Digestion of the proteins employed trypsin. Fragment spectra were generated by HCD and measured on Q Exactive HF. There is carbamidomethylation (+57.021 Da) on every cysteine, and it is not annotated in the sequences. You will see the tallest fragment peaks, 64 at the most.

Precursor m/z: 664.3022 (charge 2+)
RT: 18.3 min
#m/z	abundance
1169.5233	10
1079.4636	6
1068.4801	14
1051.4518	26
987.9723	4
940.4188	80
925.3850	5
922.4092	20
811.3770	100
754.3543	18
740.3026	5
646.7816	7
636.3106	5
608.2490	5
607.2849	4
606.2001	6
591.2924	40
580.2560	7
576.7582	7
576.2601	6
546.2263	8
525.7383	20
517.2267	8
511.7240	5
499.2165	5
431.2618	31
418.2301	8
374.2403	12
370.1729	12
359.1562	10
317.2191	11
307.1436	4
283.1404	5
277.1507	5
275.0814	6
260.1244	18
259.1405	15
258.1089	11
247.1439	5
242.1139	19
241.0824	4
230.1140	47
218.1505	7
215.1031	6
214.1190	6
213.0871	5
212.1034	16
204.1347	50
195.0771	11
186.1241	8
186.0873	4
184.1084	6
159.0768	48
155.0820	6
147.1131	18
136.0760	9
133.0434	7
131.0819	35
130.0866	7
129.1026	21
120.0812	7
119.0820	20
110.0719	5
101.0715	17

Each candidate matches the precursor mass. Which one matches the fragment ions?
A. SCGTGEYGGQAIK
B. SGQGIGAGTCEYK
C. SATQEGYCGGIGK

C

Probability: 99%
Assigned peaks: 101.07 is imm. Q; 129.10 is y1-H2O+; 130.09 is y1-NH3+; 131.08 is a2+; 133.04 is imm. C(cam); 136.08 is imm. Y; 147.11 is y1+; 159.08 is b2+; 186.12 is y2-H2O+; 204.13 is y2+; 212.10 is internal-TQ-H2O; 230.11 is internal-TQ; 242.11 is b3-H2O+; 258.11 is internal-QE; 260.12 is b3+; 275.08 is internal-CGG; 317.22 is y3+; 359.16 is internal-TQE; 370.17 is b4-H2O+; 374.24 is y4+; 431.26 is y5+; 499.22 is b5-H2O+; 517.23 is b5+; 525.74 is y10-H2O++; 576.26 is y11-H2O++; 576.76 is y11-NH3++; 591.29 is y6+; 754.35 is y7+; 811.38 is y8+; 922.41 is y9-H2O+; 940.42 is y9+; 1051.45 is y10-NH3+; 1068.48 is y10+; 1169.52 is y11+